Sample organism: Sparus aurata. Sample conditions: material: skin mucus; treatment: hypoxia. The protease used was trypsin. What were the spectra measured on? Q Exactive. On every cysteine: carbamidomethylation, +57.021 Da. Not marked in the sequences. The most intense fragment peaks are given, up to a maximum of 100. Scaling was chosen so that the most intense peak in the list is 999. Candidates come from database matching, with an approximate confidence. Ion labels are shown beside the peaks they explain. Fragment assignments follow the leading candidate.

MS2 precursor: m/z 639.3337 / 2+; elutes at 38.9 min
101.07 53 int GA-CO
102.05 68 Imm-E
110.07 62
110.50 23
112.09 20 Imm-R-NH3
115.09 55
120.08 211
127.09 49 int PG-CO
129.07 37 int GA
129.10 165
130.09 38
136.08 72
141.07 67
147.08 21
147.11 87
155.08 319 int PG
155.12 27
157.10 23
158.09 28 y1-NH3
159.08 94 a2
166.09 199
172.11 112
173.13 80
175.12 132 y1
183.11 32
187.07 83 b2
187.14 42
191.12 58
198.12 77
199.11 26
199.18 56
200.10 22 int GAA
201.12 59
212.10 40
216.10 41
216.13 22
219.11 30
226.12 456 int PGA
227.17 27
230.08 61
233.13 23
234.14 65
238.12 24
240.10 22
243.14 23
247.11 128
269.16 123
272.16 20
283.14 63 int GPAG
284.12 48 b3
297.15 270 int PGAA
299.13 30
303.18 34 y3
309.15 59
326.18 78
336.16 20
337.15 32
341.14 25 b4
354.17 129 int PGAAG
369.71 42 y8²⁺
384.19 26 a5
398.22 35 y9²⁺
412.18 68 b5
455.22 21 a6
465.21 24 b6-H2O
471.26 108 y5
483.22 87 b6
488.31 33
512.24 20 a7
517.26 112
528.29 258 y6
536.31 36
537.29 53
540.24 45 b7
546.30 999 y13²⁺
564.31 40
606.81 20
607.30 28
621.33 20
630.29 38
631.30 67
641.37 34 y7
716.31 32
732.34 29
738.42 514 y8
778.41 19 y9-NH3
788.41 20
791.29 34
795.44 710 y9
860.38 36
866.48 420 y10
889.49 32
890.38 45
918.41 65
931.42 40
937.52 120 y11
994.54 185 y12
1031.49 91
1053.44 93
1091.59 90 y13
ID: GEPGAAGPLGPAGAR
Probability correct: 99%
Calculated monoisotopic mass: 1276.6524 Da | Intensity explained: 63% | Bonds covered: 11 of 14 | Source protein: Collagen, type I, alpha 1a (col1a1a, A0A671YMN4) | Position in protein: 764-778 | Measured neutral mass: 1276.653 Da